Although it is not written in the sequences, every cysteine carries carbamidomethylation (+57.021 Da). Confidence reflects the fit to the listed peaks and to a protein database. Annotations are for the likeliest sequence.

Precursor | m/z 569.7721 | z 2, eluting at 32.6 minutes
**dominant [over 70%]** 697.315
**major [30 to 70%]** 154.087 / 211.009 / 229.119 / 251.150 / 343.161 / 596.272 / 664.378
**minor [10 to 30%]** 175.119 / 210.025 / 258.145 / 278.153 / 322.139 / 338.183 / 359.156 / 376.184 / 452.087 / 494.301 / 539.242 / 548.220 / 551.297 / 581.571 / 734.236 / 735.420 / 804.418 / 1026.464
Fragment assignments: 376.184 is y3; 539.242 is y4; 596.272 is y5; 697.315 is y6; 229.119 is b2; 343.161 is b3; 359.156 is y3-NH3; 258.145 is int. VTG; 322.139 is int. TGY
Ranking:
* LDNVTGYNDK, high
Mods: none
Molecular formula: C48H75N13O19
Calculated monoisotopic mass: 1137.5302 Da
Error: -0.5 ppm
Matched intensity: 41%
Protein match: Leucine-rich repeat-containing protein DDB_G0290503 isoform X1 (LOC106569441, A0ABM3CUI0)
Measured neutral mass: 1137.530 Da

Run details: The sample was prepared from Salmo salar. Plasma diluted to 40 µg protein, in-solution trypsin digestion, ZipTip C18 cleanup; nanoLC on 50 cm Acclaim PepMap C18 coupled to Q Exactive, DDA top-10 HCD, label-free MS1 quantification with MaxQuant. Recorded for this sample: material: blood plasma. The digesting enzyme was trypsin. Spectra were acquired on Q Exactive.